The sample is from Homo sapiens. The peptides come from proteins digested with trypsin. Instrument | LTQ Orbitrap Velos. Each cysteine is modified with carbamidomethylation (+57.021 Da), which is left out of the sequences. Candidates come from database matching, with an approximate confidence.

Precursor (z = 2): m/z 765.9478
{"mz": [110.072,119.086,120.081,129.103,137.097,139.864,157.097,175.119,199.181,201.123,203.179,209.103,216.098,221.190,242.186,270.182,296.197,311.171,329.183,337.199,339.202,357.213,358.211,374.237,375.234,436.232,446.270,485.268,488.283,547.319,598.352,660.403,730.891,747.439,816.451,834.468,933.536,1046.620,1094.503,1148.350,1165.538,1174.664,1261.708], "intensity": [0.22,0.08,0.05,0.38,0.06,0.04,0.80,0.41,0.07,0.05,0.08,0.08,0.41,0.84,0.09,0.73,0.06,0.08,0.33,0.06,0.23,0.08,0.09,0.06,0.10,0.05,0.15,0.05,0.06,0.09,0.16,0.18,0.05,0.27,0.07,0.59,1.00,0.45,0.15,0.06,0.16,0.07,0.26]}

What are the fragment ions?
* 175.119 = y1
* 375.234 = y3
* 446.270 = y4
* 547.319 = y5
* 660.403 = y6
* 747.439 = y7
* 834.468 = y8
* 933.536 = y9
* 1046.620 = y10
* 1174.664 = y11
* 1261.708 = y12
* 157.097 = b1
* 270.182 = b2
* 357.213 = b3
* 485.268 = b4
* 598.352 = b5
* 358.211 = y3-NH3
* 816.451 = y8-H2O
* 339.202 = b3-H2O
* 129.103 = a1
* 242.186 = a2
* 201.123 = internal IS
* 216.098 = internal SQ
* 311.171 = internal ISQ-H2O
* 329.183 = internal ISQ

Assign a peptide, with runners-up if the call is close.
[Carbamyl]-LISQIVSSITASLR, probability 0.85

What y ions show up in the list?
y1, y3, y4, y5, y6, y7, y8, y9, y10, y11 and y12.

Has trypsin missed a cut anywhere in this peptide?
Missed cleavages: none.

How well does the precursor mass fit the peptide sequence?
The error is +2.2 ppm, given a calculated m/z of 765.9461.

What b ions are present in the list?
b1, b2, b3, b4 and b5.